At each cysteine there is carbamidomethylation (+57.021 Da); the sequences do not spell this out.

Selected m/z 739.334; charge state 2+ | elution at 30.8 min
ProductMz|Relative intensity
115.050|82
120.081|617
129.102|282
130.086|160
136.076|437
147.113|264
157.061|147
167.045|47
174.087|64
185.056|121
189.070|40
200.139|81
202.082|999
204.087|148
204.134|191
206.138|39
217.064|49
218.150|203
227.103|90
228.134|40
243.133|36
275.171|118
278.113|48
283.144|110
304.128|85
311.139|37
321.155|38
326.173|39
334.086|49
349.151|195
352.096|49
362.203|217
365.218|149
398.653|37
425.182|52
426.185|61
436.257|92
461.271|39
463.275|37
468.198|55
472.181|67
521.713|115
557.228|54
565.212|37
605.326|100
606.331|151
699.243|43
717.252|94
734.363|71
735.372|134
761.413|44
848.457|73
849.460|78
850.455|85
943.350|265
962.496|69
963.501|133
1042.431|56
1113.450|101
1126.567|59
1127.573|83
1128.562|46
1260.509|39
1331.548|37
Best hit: M[Oxidation]S[Dehydrated]YYSSPEVAFAK (prob. 50%); alternatively M[Oxidation]SYYS[Dehydrated]SPEVAFAK (prob. 35%); alternatively other (prob. 15%)
Positional isomers that this scan does not fully resolve.
Observed mass: 1476.653 Da
Assignments, assuming the first: 120.081 (imm. F), 129.102 (y1-H2O+), 130.086 (y1-NH3+), 136.076 (imm. Y), 147.113 (y1+), 189.070 (a2+), 200.139 (y2-H2O+), 217.064 (b2+), 218.150 (y2+), 326.173 (int. PEV), 365.218 (y3+), 436.257 (y4+), 699.243 (b6-H2O+), 717.252 (b6+), 761.413 (y7+), 848.457 (y8+), 849.460 (y8+ iso1), 943.350 (b8+), 1042.431 (b9+), 1113.450 (b10+), 1260.509 (b11+), 1331.548 (b12+)

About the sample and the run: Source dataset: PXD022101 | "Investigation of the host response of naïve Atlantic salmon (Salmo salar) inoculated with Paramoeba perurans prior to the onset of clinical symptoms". The sample was sourced from Salmo salar. Sample details: material: blood serum. Digestion: trypsin. Mass spectrometer Q Exactive, fragmentation HCD.